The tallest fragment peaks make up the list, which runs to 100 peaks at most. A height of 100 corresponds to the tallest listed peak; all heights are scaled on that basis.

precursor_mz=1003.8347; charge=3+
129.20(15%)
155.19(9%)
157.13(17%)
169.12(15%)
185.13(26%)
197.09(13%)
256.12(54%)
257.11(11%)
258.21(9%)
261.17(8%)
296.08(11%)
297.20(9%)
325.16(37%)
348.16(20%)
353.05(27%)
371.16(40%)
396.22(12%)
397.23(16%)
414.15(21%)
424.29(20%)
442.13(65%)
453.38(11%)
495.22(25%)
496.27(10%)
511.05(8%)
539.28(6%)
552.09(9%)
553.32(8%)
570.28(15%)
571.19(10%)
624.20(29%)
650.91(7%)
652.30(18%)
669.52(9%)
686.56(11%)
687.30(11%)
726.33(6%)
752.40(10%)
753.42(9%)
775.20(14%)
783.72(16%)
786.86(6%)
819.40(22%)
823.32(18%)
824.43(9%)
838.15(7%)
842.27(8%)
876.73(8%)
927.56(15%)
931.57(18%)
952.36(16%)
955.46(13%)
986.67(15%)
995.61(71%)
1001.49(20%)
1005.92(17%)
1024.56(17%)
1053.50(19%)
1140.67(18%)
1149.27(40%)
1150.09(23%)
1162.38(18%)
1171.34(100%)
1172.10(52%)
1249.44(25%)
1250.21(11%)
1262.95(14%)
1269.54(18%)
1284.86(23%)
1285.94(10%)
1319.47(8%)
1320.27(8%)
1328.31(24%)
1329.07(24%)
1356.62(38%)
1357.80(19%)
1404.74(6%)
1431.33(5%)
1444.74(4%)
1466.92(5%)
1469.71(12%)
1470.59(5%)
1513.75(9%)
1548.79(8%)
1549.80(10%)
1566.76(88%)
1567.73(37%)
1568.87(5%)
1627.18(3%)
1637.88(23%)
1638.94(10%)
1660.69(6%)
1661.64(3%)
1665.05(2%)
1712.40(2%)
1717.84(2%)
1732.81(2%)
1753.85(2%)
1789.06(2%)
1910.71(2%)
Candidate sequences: no reliable match
Precursor neutral mass: 3008.482 Da

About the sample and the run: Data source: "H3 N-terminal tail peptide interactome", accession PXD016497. The origin of the sample is Xenopus laevis. The sample: material: egg extract; extract: biotinylated H3.3 N-terminal tail peptide pull-down, streptavidin beads. Protein cleavage by trypsin. Note that the data were acquired on Orbitrap Fusion with HCD fragmentation. Low-resolution MS/MS; allow 0.5 m/z on fragment masses.